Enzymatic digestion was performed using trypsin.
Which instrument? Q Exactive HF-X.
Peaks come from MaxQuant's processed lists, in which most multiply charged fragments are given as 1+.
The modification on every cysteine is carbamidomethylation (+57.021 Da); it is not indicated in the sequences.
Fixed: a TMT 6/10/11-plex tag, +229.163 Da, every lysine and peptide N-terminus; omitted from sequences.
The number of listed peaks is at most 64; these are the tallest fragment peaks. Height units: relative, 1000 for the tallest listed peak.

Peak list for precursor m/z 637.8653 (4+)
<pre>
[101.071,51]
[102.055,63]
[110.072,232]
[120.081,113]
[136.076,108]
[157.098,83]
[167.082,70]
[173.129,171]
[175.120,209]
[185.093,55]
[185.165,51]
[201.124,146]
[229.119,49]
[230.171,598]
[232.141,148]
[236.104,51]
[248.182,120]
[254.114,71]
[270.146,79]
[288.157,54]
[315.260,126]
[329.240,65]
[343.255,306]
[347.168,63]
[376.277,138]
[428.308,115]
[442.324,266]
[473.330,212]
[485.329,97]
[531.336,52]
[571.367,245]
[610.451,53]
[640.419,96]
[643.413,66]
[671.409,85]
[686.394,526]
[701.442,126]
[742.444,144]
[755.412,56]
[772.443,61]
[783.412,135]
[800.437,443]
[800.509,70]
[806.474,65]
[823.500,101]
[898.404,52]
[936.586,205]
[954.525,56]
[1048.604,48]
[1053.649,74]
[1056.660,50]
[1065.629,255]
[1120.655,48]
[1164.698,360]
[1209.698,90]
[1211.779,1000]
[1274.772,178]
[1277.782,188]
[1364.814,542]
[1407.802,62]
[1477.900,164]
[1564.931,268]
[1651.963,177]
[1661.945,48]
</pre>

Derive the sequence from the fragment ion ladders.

The precursor is at m/z 637.8653, its charge is 4+, and its neutral mass is 2547.432 Da.

The y series goes from the C-terminus, and its starting value is water plus a proton (19.018):
y1 175.120: +156.102 = R
y ion 823.500: +648.380 = an unassigned stretch
y ion 936.586: +113.086 = L/I
y ion 1065.629: +129.043 = E
y ion 1164.698: +99.069 = V
y ion 1277.782: +113.084 = L/I
y ion 1364.814: +87.032 = S
y ion 1477.900: +113.086 = L/I
y ion 1564.931: +87.031 = S
y ion 1651.963: +87.032 = S
The whole peptide (MH+) lies 896.48 above the last y ion, matching an unassigned stretch

b series, read from the N-terminus, beginning at a proton (1.007):
b1 343.255: +342.248 = L/I with the terminal +229.16
b2 442.324: +99.069 = V
b3 571.367: +129.043 = E
b4 686.394: +115.027 = D
b5 800.437: +114.043 = N

The complement of y 1651.963 lies 97.05 from b 800.437: P

So far the sequence reads LVEDNPSSLSLVEL[648.380 Da]R, with masses in place of the unread parts. Each L may be isoleucine.

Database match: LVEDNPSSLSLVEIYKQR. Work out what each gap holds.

YK[TMT6plex]Q weighs 648.380, for the gap of 648.380.
Its calculated mass is 2547.431 Da, and the precursor gives 2547.432.

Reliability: 99%
Peak assignments: {"175.120": "y1", "823.500": "y4", "936.586": "y5", "1065.629": "y6", "1164.698": "y7", "1277.782": "y8", "1364.814": "y9", "1477.900": "y10", "1564.931": "y11", "1651.963": "y12", "343.255": "b1", "442.324": "b2", "571.367": "b3", "686.394": "b4", "800.437": "b5", "643.413": "y3-NH3", "806.474": "y4-NH3", "1048.604": "y6-NH3", "783.412": "b5-NH3", "315.260": "a1", "772.443": "a5", "157.098": "int(PS-CO)", "167.082": "int(PS-H2O)", "173.129": "int(SL-CO)", "185.093": "int(PS)", "201.124": "int(SL)", "229.119": "int(VE)", "270.146": "int(SSL-H2O)", "288.157": "int(SSL)", "101.071": "imm. Q", "102.055": "imm. E", "136.076": "imm. Y", "230.171": "cleaved tag"}